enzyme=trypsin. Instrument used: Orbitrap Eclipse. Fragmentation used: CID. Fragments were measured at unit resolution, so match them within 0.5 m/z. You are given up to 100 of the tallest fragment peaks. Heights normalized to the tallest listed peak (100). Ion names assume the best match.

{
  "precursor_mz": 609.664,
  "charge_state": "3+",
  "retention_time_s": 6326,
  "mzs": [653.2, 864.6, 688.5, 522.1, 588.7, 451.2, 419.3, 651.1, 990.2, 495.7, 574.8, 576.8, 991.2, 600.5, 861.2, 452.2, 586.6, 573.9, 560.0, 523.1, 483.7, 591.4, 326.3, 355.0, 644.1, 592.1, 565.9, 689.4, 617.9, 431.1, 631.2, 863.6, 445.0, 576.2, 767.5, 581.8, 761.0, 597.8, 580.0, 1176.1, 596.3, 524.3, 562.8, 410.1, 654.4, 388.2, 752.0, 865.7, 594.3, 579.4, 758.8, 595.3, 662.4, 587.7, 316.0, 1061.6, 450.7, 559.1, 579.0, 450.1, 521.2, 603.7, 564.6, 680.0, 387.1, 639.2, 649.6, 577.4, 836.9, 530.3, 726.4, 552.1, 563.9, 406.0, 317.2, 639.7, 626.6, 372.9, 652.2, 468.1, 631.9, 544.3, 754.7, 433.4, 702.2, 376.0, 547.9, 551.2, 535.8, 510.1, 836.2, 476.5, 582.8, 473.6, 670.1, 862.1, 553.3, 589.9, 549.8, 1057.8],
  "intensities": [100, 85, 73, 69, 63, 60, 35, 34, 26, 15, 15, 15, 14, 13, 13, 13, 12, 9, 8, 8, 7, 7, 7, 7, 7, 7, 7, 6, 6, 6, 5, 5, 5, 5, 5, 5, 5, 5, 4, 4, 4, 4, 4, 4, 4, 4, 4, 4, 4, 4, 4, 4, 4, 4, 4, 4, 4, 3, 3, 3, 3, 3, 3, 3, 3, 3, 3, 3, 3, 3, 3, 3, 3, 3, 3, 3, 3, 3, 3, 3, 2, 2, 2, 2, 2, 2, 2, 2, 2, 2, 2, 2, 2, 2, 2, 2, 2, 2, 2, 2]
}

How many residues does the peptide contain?
Number of residues: 11.

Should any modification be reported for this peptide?
Yes, it is modified: a TMTpro tag on the N-terminus and a TMTpro tag on K11.

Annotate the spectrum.
m/z 451.2: y1 +K(+304.21)
m/z 522.1: y2 +A
m/z 651.1: y3 +E
m/z 419.3: y4++ +W
m/z 576.8: y7++ +DAE
m/z 376.0: b1 +(+304.21)-A
m/z 861.2: b6
m/z 990.2: b7 +E
m/z 495.7: b7++
m/z 588.7: b8++ +W
m/z 653.2: b9++ +E
m/z 688.5: b10++ +A
m/z 452.2: y1 13C
m/z 523.1: y2 13C
m/z 652.2: y3 13C
m/z 862.1: b6 13C
m/z 991.2: b7 13C

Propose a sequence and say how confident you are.
(+304.21)-ALEGDAEWEAK(+304.21) [0.99]

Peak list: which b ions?
b1, b6, b7, b8, b9 and b10.

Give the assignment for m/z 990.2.
The peak at m/z 990.2 comes from b7, that is, the first 7 residues (ALEGDAE), charge 1+.

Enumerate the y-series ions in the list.
y1, y2, y3, y4 and y7.

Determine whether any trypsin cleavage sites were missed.
No site was missed.